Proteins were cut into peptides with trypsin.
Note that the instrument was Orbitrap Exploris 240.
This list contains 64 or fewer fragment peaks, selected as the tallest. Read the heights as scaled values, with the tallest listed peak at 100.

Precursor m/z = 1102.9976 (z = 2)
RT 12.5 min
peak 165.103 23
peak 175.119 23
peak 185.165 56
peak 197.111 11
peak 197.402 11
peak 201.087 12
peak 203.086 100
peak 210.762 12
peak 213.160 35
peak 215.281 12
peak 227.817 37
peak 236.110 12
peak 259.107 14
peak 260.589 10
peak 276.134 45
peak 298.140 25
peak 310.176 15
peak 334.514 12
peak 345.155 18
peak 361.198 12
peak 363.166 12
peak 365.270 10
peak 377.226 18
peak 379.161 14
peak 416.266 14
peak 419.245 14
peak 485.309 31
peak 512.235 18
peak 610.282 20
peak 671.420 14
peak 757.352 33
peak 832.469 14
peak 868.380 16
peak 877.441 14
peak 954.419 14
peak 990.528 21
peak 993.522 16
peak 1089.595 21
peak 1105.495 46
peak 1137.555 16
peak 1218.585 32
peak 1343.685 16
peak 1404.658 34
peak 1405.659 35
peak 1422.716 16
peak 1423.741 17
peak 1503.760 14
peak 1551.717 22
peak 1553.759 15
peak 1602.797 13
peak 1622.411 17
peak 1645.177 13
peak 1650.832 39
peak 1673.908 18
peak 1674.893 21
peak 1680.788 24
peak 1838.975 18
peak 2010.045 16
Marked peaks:
y2	310.176
y5	610.282
y6	757.352
y9	1105.495
y10	1218.585
y12	1404.658
y13	1551.717
b2	276.134
b3	363.166
y7-NH3	868.380
b2-NH3	259.107
b3-H2O	345.155
int. QSY	379.161
y12 isotope	1405.659
Plausible peptides:
- FQSYGAFGELGYQFNDAYK, 99%
Modified residues: none
Theoretical neutral mass: 2203.9851 Da
Cleavages seen: 9 of 18
Order not fixed by the main ion series: F1-Q2, Y4-A6, G8-E9, G11-Q13, N15-A17, Y18-K19